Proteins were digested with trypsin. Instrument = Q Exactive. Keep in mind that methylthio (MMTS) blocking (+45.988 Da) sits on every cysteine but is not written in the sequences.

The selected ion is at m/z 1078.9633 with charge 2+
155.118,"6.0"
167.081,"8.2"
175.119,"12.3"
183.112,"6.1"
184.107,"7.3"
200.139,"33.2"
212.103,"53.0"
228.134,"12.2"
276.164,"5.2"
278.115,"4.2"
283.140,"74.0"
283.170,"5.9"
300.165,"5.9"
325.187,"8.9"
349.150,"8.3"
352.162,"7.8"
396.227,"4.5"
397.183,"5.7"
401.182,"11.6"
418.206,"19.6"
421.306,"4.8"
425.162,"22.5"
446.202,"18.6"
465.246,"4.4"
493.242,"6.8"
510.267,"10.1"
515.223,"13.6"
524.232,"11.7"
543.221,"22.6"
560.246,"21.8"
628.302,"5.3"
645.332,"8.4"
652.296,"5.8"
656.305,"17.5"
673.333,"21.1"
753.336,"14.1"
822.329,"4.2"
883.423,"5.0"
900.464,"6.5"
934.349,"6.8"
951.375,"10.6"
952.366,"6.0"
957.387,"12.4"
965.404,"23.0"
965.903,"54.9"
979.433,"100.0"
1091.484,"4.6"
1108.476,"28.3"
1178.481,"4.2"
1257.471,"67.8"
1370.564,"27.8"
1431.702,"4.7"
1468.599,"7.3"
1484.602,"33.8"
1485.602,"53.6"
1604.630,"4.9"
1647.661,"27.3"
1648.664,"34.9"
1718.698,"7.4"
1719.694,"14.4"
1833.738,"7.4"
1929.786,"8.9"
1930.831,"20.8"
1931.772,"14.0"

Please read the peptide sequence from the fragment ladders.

The neutral mass calculated from the precursor m/z 1078.9633 and charge 2+ is 2155.912 Da.

y ladder, starting at 19.018 for water plus a proton, read from the C-terminus:
y1 175.119: +156.101 = R
y2 276.164: +101.045 = T
y3 425.162: +148.998 = C(+45.99)
y4 524.232: +99.070 = V
y5 652.296: +128.064 = Q
y6 753.336: +101.040 = T
y8 979.433: +226.097 = a gap consistent with E + P
y9 1108.476: +129.043 = E
y10 1257.471: +148.995 = C(+45.99)
y11 1370.564: +113.093 = L/I
y12 1484.602: +114.038 = N
y13 1647.661: +163.059 = Y
y14 1718.698: +71.037 = A
y16 1929.786: +211.088 = a gap consistent with N + P
Last y ion to MH+: 227.13 = a gap consistent with A + R, or L/I + N, or Q + V

b-ion ladder, read starting at the N-terminus, from a single proton (1.007):
b2 228.134: +227.127 = a gap consistent with A + R, or L/I + N, or Q + V
b3 325.187: +97.053 = P
b5 510.267: +185.080 = a gap consistent with A + N, or G + Q
b6 673.333: +163.066 = Y
b8 900.464: +227.131 = a gap consistent with A + R, or L/I + N, or Q + V

Joining the ladders at b 325.187 and y 1718.698: 114.04 = N

Partial sequence: <227.127>PNAYNLCE<226.097>TQVCTR. L stands for leucine or isoleucine, which have the same mass.

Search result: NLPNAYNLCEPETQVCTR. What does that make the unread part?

NL accounts for the 227.127 gap (calc. 227.127).
PE accounts for the 226.097 gap (calc. 226.095).
Calculated mass 2155.916 Da; observed 2155.912 Da.

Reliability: near certain
Annotation:
* 175.119 = y1
* 184.107 = PN-28 internal
* 200.139 = a2
* 212.103 = PN internal
* 228.134 = b2
* 276.164 = y2
* 278.115 = YN internal
* 283.140 = PNA internal
* 325.187 = b3
* 349.150 = NAY internal
* 396.227 = LPNA internal
* 425.162 = y3
* 446.202 = PNAY internal
* 493.242 = b5-17
* 510.267 = b5
* 524.232 = y4
* 560.246 = PNAYN internal
* 645.332 = a6
* 652.296 = y5
* 656.305 = b6-17
* 673.333 = b6
* 753.336 = y6
* 883.423 = b8-17
* 900.464 = b8
* 965.404 = y16^2
* 979.433 = y8
* 1108.476 = y9
* 1257.471 = y10
* 1370.564 = y11
* 1484.602 = y12
* 1485.602 = y12 M+1
* 1647.661 = y13
* 1648.664 = y13 M+1
* 1718.698 = y14
* 1719.694 = y14 M+1
* 1929.786 = y16